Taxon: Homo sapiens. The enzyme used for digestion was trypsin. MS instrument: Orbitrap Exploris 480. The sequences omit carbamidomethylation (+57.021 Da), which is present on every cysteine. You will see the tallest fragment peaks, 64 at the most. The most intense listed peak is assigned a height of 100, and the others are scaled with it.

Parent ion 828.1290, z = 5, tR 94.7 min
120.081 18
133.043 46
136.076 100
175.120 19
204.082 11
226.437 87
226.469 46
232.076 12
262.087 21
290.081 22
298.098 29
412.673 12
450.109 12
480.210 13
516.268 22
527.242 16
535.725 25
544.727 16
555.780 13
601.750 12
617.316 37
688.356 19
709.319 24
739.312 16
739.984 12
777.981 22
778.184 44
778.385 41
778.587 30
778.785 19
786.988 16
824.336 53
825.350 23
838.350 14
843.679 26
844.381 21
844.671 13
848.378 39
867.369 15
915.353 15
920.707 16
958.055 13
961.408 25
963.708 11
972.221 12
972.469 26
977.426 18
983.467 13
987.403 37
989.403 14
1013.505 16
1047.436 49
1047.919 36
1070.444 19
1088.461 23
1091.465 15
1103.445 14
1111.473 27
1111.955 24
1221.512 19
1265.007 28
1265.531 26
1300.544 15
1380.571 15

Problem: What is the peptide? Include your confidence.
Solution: CHPGTGVDYTCECASGYQGDGRNCVDENECATGFHR - 0.99

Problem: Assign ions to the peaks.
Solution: 120.081 immonium F, 133.043 a1, 136.076 immonium Y, 175.120 y1, 204.082 int CA-CO, 232.076 int CA, 262.087 int TC, 290.081 int CE, 298.098 b2, 412.673 b8++, 480.210 y8-H2O++, 516.268 y4, 535.725 b10-H2O++, 544.727 b10++, 601.750 y10-H2O++, 617.316 y5, 688.356 y6, 709.319 b7, 824.336 b8, 843.679 y22+++, 848.378 y7, 867.369 y23+++, 920.707 y24+++, 961.408 y16++, 963.708 y25+++, 977.426 y8, 987.403 b9, 1047.436 y18++, 1070.444 b10-H2O, 1088.461 b10, 1091.465 y9, 1111.473 y19++, 1221.512 y21++, 1265.007 y22++, 1300.544 y23++, 1380.571 y24++

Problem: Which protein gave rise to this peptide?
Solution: Nidogen-2 (NID2, Q14112), residues 776 to 811.

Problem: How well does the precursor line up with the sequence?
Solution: With a calculated m/z of 828.1272, the error comes to +2.2 ppm.